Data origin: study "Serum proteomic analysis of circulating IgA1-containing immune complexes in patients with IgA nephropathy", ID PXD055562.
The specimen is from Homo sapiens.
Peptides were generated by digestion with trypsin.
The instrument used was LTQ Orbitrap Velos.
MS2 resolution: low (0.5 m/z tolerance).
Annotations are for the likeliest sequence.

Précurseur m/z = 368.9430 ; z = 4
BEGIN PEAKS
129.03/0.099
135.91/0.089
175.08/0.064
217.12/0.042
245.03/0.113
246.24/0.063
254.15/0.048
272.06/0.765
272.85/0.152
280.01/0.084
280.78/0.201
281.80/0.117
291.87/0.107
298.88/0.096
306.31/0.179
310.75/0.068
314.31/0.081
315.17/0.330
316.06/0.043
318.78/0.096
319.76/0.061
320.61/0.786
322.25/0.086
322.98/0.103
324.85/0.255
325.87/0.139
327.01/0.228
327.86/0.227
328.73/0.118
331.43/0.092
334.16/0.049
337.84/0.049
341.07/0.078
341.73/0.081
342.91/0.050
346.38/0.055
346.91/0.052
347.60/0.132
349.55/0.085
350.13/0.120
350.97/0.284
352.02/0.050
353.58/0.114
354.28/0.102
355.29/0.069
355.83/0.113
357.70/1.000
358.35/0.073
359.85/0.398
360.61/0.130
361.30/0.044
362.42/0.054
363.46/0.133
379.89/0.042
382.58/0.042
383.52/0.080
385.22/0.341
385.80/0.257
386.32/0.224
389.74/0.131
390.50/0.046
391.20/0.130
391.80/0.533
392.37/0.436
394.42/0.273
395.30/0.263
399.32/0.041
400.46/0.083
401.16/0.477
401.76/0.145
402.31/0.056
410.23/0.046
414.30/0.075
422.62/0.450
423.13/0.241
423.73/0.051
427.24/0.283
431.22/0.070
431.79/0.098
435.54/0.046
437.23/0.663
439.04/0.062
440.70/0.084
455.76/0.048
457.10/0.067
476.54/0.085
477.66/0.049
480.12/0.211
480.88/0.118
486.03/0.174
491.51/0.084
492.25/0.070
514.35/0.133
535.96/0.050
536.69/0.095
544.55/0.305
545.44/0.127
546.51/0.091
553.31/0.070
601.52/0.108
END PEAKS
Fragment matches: 175.08 [y1 +R], 272.06 [y2 +P], 385.22 [y3 +L], 514.35 [y4 +E], 427.24 [y7^2+ +SHD], 491.51 [y8^2+ +K], 437.23 [y11^3+ +KAE], 492.25 [b4], 354.28 [b6^2+ +KS], 422.62 [b7^2+ +H], 320.61 [b8^3+ +D], 544.55 [b9^2+ +E], 601.52 [b10^2+ +L]
Best hit: YKAEKSHDELPR (99%)
Molecular formula: C64H101N19O21; Monoisotopic mass: 1471.7419 Da; Bonds covered: 9 of 11; Precursor neutral mass: 1471.743 Da; Order not fixed by the main ion series: K2-E4